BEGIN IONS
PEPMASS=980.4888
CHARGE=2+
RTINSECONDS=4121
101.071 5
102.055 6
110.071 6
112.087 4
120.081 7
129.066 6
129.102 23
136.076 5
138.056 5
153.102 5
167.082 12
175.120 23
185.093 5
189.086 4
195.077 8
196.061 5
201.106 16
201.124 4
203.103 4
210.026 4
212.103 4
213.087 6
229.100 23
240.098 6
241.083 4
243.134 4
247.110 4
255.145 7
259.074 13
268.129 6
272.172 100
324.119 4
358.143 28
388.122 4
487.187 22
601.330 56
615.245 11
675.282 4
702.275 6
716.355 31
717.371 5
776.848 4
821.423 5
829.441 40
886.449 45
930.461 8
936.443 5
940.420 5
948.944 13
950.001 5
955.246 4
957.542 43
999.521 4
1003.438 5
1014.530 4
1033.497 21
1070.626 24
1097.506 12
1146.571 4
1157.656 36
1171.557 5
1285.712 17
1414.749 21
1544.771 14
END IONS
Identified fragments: 175.120 [y1 +R]; 272.172 [y2 +P]; 601.330 [y5 +SLE]; 716.355 [y6 +D]; 829.441 [y7 +L]; 957.542 [y8 +K]; 1070.626 [y9 +L]; 1157.656 [y10 +S]; 1285.712 [y11 +Q]; 1414.749 [y12 +E]; 886.449 [y15^2+ +PME]; 189.086 [b2 +TS]; 1003.438 [b9]; 255.145 [y2-17]; 268.129 [b3-18]; 167.082 [int SP-18]; 185.093 [int SP]; 201.106 [int PM-28]; 201.124 [int SL]; 229.100 [int PM]; 243.134 [int LE]; 358.143 [int PME]; 487.187 [int PMEE]; 615.245 [int PMEEQ]; 702.275 [int PMEEQS]; 101.071 [Imm-Q]; 102.055 [Imm-E]; 112.087 [Imm-R-17]
Ranked matches:
* TSPMEEQSLKLDSLEPR | 0.99
Calculated monoisotopic mass: 1958.9619 Da | Explained intensity: 71% | Source protein: Centrosome-associated protein CEP250 (CEP250, Q9BV73) | Location: 2131-2147 | Order not shown by the fragments: T1-S2, P3-E5, S13-E15

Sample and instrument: The biological material was derived from Homo sapiens. Sample details: material: purified centrosomes; extract: centrosome fraction; method: nanoLC-MS/MS, Q Exactive. Peptides were produced with trypsin as the protease. The peptide ions were fragmented by HCD.